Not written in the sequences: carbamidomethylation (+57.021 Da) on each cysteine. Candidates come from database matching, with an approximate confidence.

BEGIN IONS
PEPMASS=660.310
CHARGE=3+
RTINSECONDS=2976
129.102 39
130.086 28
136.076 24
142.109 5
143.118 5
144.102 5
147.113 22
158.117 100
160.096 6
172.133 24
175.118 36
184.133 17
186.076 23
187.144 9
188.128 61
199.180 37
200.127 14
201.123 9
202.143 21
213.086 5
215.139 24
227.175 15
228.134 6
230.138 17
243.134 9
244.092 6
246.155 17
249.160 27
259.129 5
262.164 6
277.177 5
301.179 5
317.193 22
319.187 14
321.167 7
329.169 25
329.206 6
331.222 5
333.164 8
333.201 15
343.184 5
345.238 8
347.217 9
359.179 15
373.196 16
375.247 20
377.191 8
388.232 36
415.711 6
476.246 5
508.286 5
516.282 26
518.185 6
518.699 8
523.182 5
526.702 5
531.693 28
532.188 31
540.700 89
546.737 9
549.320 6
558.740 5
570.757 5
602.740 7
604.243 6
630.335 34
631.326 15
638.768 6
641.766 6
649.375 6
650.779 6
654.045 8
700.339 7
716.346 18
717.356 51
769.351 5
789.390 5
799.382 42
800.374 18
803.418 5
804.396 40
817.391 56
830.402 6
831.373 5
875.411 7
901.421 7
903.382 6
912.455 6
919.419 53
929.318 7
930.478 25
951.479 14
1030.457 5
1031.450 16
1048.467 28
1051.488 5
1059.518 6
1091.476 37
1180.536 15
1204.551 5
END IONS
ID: KIEESETIEDSSNQAAAR isolated at M+1 (fairly high, 90%)
Mods: none
Formula: C79H132N24O35
Theoretical neutral mass: 1976.9287 Da
Bond coverage: 12 of 17
From protein: Oxidation resistance protein 1 (OXR1, Q8N573)
Taxon: Homo sapiens
Precursor neutral mass: 1977.908 Da (M+1 peak)
Fragment ions: 175.118 [y1]; 246.155 [y2]; 317.193 [y3]; 359.179 [y7++]; 388.232 [y4]; 516.282 [y5]; 630.335 [y6]; 700.339 [y7-NH3]; 716.346 [b6]; 717.356 [y7]; 799.382 [b7-H2O]; 800.374 [b7-NH3]; 804.396 [y8]; 817.391 [b7]; 831.373 [b15++]; 901.421 [y9-H2O]; 912.455 [b8-H2O]; 919.419 [y9]; 930.478 [b8]; 1030.457 [y10-H2O]; 1031.450 [y10-NH3]; 1048.467 [y10]; 1059.518 [b9]

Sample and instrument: Sample species: Homo sapiens. Conditions of this sample: run type: fraction series; strain: HEK293; material: cells; dose: 250 µg peptide; fraction: 02. Protease: trypsin. The fragments were produced by HCD.